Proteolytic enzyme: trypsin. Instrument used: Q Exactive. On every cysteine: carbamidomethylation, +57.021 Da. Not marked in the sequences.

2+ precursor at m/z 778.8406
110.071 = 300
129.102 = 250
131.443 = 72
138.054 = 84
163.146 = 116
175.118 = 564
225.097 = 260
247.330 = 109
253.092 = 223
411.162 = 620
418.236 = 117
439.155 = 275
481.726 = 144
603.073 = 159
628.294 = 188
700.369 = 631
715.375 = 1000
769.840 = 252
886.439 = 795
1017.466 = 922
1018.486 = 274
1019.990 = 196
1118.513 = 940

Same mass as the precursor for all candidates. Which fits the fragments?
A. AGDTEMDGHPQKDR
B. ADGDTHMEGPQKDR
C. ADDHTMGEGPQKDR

C, peptide ADDHTMGEGPQKDR. Series b and y, matched ions: 2 for A, 3 for B and 8 for C.

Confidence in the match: near certain, 99%
Peaks accounted for: y10 at 1118.51, y9 at 1017.47, y8 at 886.44, y6 at 700.37, a4 at 411.16, y1 at 175.12, imm(H) at 110.07, b4 at 439.16, int. DH-CO at 225.10, precursor-H2O²⁺ at 769.84, int. DH at 253.09, y11²⁺ at 628.29, y3 at 418.24